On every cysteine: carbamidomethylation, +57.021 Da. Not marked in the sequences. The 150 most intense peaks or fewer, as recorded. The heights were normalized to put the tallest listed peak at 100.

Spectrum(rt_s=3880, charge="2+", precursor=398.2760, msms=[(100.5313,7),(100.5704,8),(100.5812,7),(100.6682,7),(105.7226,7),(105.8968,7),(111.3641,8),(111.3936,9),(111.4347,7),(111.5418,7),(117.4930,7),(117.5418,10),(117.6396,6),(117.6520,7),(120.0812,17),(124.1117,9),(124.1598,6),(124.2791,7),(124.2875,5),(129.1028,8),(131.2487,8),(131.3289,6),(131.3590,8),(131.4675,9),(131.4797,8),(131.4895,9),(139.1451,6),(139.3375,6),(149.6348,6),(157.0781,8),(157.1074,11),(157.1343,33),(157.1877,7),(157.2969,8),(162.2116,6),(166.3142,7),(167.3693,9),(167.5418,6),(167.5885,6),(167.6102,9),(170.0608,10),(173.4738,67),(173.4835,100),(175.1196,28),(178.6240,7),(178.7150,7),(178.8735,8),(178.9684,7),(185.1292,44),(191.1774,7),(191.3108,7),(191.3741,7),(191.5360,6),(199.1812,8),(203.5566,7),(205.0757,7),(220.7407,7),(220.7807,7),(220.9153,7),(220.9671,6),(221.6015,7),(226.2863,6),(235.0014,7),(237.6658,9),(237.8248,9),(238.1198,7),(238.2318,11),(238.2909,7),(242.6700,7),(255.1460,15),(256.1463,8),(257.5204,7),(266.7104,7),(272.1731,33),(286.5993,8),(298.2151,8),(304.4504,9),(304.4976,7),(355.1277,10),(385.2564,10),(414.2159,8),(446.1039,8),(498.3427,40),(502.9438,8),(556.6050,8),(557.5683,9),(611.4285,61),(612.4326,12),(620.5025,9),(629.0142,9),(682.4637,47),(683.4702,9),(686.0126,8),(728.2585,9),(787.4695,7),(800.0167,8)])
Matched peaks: {"175.12": "y1", "272.17": "y2", "385.26": "y3", "498.34": "y4", "611.43": "y5", "682.46": "y6", "185.13": "b2", "298.22": "b3", "157.11": "y1-H2O", "255.15": "y2-NH3", "157.13": "a2", "612.43": "y5 M+1", "683.47": "y6 M+1"}
Top hit: IALLLPR (confidence 0.99)
Monoisotopic mass: 794.5378 Da
Error: -0.5 ppm
Matched intensity: 31%
Bond coverage: 6 of 6
Organism: Nitratidesulfovibrio vulgaris
Neutral mass: 794.537 Da

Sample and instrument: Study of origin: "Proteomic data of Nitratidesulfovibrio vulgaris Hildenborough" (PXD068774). The origin of the sample is Nitratidesulfovibrio vulgaris str. Hildenborough. The study examines how the sulfonamide antibiotic sulfamethoxazole (SMX) affects the physiology and proteome of the sulfate-reducing bacterium Nitratidesulfovibrio vulgaris Hildenborough, which transforms SMX anaerobically. Triplicate cultures grown on hydrogen plus acetate with sulfate, with or without 100 µM SMX, and SMX cultures grown with lactate and sulfate were harvested in stationary phase for label-free shotgun proteomics. The sample: strain: Hildenborough DSM 644; material: whole cell pellet; treatment: no sulfamethoxazole; dose: 0 µM; medium: hydrogen, acetate, sulfate; time: day 31, late stationary phase; extract: tryptic digest of crude extract. Enzyme used for proteolysis: trypsin. Instrument used: Orbitrap Fusion. Fragmentation used: HCD.